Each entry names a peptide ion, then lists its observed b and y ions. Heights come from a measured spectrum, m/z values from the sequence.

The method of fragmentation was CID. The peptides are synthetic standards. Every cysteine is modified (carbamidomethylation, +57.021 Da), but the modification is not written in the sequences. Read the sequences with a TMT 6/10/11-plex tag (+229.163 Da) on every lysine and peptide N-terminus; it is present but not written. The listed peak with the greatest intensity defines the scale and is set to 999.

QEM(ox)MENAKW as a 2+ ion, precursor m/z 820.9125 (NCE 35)
358.229	230	b(1)
487.271	440	b(2)
562.355	250	y(2)
577.780	10	y(7)²⁺
633.392	160	y(3)
634.307	150	b(3)
642.302	20	y(8)²⁺
718.868	999	b(8)²⁺
747.435	430	y(4)
765.347	90	b(4)
876.478	160	y(5)
894.390	170	b(5)
1007.518	180	y(6)
1008.433	160	b(6)
1079.470	120	b(7)
1154.554	180	y(7)
1283.596	120	y(8)

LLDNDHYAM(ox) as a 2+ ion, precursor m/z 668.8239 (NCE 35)
237.090	20	y(2)
343.254	10	b(1)
400.154	50	y(3)
456.338	30	b(2)
469.251	380	b(6)²⁺
537.213	160	y(4)
550.782	480	b(7)²⁺
571.365	200	b(3)
586.301	999	b(8)²⁺
652.240	20	y(5)
685.408	20	b(4)
766.282	60	y(6)
800.435	140	b(5)
937.494	210	b(6)
994.393	30	y(8)
1100.557	70	b(7)
1171.594	20	b(8)

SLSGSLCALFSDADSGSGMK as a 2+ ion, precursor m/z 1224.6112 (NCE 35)
376.276	170	y(1)
430.286	100	b(2)
507.316	40	y(2)
517.318	80	b(3)
564.338	110	y(3)
574.340	100	b(4)
651.370	90	y(4)
661.372	160	b(5)
708.391	70	y(5)
722.353	10	y(12)²⁺
757.872	10	y(13)²⁺
774.456	180	b(6)
795.423	999	y(6)
894.429	10	y(15)²⁺
910.450	110	y(7)
934.487	260	b(7)
981.487	769	y(8)
1005.524	310	b(8)
1009.972	30	y(18)²⁺
1066.514	50	y(19)²⁺
1096.514	190	y(9)
1118.608	480	b(9)
1183.546	509	y(10)
1265.676	260	b(10)
1330.615	400	y(11)
1352.708	30	b(11)
1443.699	230	y(12)
1467.735	579	b(12)
1514.736	130	y(13)
1538.772	30	b(13)
1653.799	430	b(14)
1674.766	160	y(14)
1740.831	10	b(15)
1787.851	50	y(15)
1797.853	10	b(16)
1884.885	30	b(17)
1931.904	80	y(17)
1941.906	10	b(18)

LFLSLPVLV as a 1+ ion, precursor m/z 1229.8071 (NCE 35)
490.323	135	b(2)
603.407	189	b(3)
627.408	27	y(6)
690.439	513	b(4)
803.523	648	b(5)
887.560	999	y(8)
900.576	27	b(6)
999.644	162	b(7)
1112.728	243	b(8)

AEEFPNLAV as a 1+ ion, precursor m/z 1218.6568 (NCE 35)
430.250	150	b(2)
513.303	30	y(5)
559.292	490	b(3)
660.372	40	y(6)
706.361	949	b(4)
803.414	50	b(5)
917.457	310	b(6)
918.457	40	y(8)
1030.541	879	b(7)
1101.578	999	b(8)

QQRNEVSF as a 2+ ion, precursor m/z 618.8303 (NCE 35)
253.118	101	y(2)
358.229	116	b(1)
376.190	29	y(6)²⁺
378.719	101	b(4)²⁺
440.220	29	y(7)²⁺
443.241	999	b(5)²⁺
481.229	29	y(4)
486.287	116	b(2)
492.775	536	b(6)²⁺
536.291	883	b(7)²⁺
595.272	130	y(5)
642.388	43	b(3)
751.373	43	y(6)
756.431	14	b(4)
879.432	101	y(7)
885.474	72	b(5)
984.542	101	b(6)
1071.574	29	b(7)

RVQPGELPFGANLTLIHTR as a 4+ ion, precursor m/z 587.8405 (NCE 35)
175.119	40	y(1)
243.174	40	b(2)²⁺
247.485	20	y(6)³⁺
263.658	40	y(4)²⁺
276.167	50	y(2)
285.180	20	y(7)³⁺
320.200	60	y(5)²⁺
323.194	20	y(8)³⁺
365.880	10	y(10)³⁺
370.724	100	y(6)²⁺
386.271	20	b(1)
413.226	280	y(3)
414.903	20	y(11)³⁺
427.266	50	y(7)²⁺
447.254	40	y(12)³⁺
448.761	80	b(6)²⁺
484.288	130	y(8)²⁺
485.340	30	b(2)
505.303	490	b(7)²⁺
519.806	80	y(9)²⁺
526.310	410	y(4)
527.963	140	y(14)³⁺
548.317	60	y(10)²⁺
553.830	110	b(8)²⁺
579.321	999	y(16)³⁺
613.398	100	b(3)
621.851	60	y(11)²⁺
627.364	340	b(9)²⁺
639.394	420	y(5)
655.030	90	y(18)³⁺
655.875	579	b(10)²⁺
670.378	130	y(12)²⁺
691.393	779	b(11)²⁺
710.451	60	b(4)
725.414	150	b(18)³⁺
726.920	70	y(13)²⁺
740.441	599	y(6)
748.415	919	b(12)²⁺
791.441	30	y(14)²⁺
804.957	260	b(13)²⁺
853.525	90	y(7)
855.480	130	b(14)²⁺
868.478	20	y(16)²⁺
912.022	40	b(15)²⁺
932.507	10	y(17)²⁺
967.568	30	y(8)
968.565	110	b(16)²⁺
1009.599	20	b(7)

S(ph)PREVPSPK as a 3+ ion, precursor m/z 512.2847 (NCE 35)
237.168	30	y(2)²⁺
325.665	220	b(3)²⁺
329.210	80	y(4)²⁺
376.276	120	y(1)
390.186	579	b(4)²⁺
397.169	450	b(1)
439.720	999	b(5)²⁺
473.328	370	y(2)
488.247	40	b(6)²⁺
494.221	40	b(2)
531.763	30	b(7)²⁺
560.361	100	y(3)
569.843	909	y(8)²⁺
657.413	719	y(4)
756.482	70	y(5)
779.365	10	b(4)
878.433	50	b(5)
885.524	50	y(6)

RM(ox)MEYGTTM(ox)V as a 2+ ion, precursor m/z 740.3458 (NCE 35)
608.289	333	b(8)²⁺
681.806	999	b(9)²⁺
687.302	333	y(6)
793.390	333	b(4)

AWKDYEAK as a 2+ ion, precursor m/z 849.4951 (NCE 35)
301.207	100	b(1)
376.276	200	y(1)
427.727	10	y(5)²⁺
447.313	410	y(2)
480.289	130	b(4)²⁺
487.287	40	b(2)
561.821	70	b(5)²⁺
576.355	40	y(3)
606.355	40	y(6)²⁺
626.342	60	b(6)²⁺
661.861	90	b(7)²⁺
699.395	340	y(7)²⁺
739.419	999	y(4)
844.545	20	b(3)
854.446	30	y(5)
959.571	999	b(4)
1122.635	100	b(5)
1211.704	110	y(6)
1251.677	380	b(6)
1322.714	200	b(7)
1397.783	190	y(7)

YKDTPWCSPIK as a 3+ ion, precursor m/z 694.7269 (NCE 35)
293.710	20	y(3)²⁺
375.749	30	b(2)²⁺
376.276	160	y(1)
393.234	20	b(1)
433.263	999	b(3)²⁺
483.787	210	b(4)²⁺
489.360	40	y(2)
510.281	40	y(6)²⁺
532.313	20	b(5)²⁺
558.807	60	y(7)²⁺
586.413	360	y(3)
625.353	230	b(6)²⁺
666.845	60	y(9)²⁺
673.445	320	y(4)
705.368	100	b(7)²⁺
748.884	250	b(8)²⁺
750.491	20	b(2)
833.475	130	y(5)
845.474	40	y(10)²⁺
853.952	60	b(10)²⁺
865.518	70	b(3)
966.566	80	b(4)
1019.555	30	y(6)
1116.607	90	y(7)
1217.655	200	y(8)
1249.698	30	b(6)

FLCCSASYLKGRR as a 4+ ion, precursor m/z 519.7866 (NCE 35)
175.119	178	y(1)
341.220	67	y(6)³⁺
370.231	244	y(7)³⁺
373.253	89	y(4)²⁺
377.239	244	b(1)
388.242	67	y(3)
393.910	200	y(8)³⁺
422.921	222	y(9)³⁺
429.795	222	y(5)²⁺
476.264	266	y(10)³⁺
490.323	533	b(2)
511.327	266	y(6)²⁺
529.608	67	y(11)³⁺
554.843	955	y(7)²⁺
567.303	133	y(12)³⁺
590.362	511	y(8)²⁺
633.878	821	y(9)²⁺
634.676	999	b(12)³⁺
650.353	555	b(3)
713.893	355	y(10)²⁺
793.908	22	y(11)²⁺
810.384	89	b(4)
873.460	22	b(11)²⁺
897.416	89	b(5)
968.453	22	b(6)

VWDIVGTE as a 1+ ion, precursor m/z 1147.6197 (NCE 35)
329.239	30	b(1)
515.318	80	b(2)
630.345	999	b(3)
743.429	719	b(4)
819.388	20	y(7)
842.497	919	b(5)
899.519	350	b(6)
1000.567	340	b(7)